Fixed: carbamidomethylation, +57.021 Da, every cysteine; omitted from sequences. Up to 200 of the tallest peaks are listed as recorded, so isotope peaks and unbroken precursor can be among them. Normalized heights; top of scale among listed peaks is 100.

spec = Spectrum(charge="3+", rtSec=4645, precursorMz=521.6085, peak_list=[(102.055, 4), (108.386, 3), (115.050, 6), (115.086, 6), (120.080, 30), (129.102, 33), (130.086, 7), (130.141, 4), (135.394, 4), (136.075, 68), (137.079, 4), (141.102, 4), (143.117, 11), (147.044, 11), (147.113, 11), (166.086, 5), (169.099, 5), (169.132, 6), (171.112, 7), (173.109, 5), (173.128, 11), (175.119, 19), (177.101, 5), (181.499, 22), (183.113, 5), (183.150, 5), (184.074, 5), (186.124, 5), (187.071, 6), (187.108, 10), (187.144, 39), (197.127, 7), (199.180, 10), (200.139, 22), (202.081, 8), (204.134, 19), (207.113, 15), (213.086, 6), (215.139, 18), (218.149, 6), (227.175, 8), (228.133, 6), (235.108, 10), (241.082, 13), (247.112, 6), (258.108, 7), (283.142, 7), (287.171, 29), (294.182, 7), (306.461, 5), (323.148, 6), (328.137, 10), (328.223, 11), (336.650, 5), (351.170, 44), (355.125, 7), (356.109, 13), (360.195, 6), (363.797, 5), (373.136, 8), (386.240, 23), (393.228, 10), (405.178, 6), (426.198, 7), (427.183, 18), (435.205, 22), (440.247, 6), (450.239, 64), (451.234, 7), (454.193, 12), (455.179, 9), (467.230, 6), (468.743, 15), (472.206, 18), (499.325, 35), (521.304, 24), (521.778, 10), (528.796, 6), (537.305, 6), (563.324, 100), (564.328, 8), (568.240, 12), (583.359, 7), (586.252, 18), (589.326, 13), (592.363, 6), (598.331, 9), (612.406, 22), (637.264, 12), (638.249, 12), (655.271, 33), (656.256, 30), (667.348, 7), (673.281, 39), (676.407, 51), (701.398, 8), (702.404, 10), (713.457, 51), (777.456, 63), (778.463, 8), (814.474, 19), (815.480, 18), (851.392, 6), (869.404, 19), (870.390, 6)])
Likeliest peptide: QEDVNSLTILVM(ox)GK [0.99]
Mods: oxidation on M12 | Molecular formula: C66H115N17O24S | Mass error: +1.0 ppm | Cleavages seen: 12 of 13 | Source protein: Translocase of chloroplast 34 (TOC34, Q41009) | Residues: 34-47
Fragment annotation:
- 147.113: y1
- 204.134: y2
- 351.170: y3
- 450.239: y4
- 563.324: y5
- 676.407: y6
- 777.456: y7
- 258.108: b2
- 373.136: b3
- 472.206: b4
- 586.252: b5
- 673.281: b6
- 129.102: y1-H2O
- 130.086: y1-NH3
- 186.124: y2-H2O
- 187.108: y2-NH3
- 287.171: y3-CH4SO
- 386.240: y4-CH4SO
- 499.325: y5-CH4SO
- 612.406: y6-CH4SO
- 713.457: y7-CH4SO
- 537.305: y10-H2O^2
- 241.082: b2-NH3
- 355.125: b3-H2O
- 356.109: b3-NH3
- 454.193: b4-H2O
- 455.179: b4-NH3
- 568.240: b5-H2O
- 655.271: b6-H2O
- 656.256: b6-NH3
- 869.404: b8-H2O
- 870.390: b8-NH3
- 184.074: int(NS-H2O)
- 187.144: int(LT-CO)
- 197.127: int(LT-H2O)
- 199.180: int(IL-CO)
- 202.081: int(NS)
- 215.139: int(LT)
- 227.175: int(IL)
- 247.112: int(VM(ox))
- 328.223: int(LTI)
- 360.195: int(LVM(ox))
- 102.055: Imm-E
- 564.328: y5 isotope
- 778.463: y7 isotope

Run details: Taxon: Lathyrus oleraceus. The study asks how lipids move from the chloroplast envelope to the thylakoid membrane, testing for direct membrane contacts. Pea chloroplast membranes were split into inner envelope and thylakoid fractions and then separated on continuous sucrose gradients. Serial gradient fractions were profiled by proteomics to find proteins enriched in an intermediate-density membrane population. The sample: material: chloroplast membrane fraction; extract: sucrose gradient membrane fraction, in-gel tryptic digest. The protease used was trypsin. Instrument = Orbitrap Eclipse.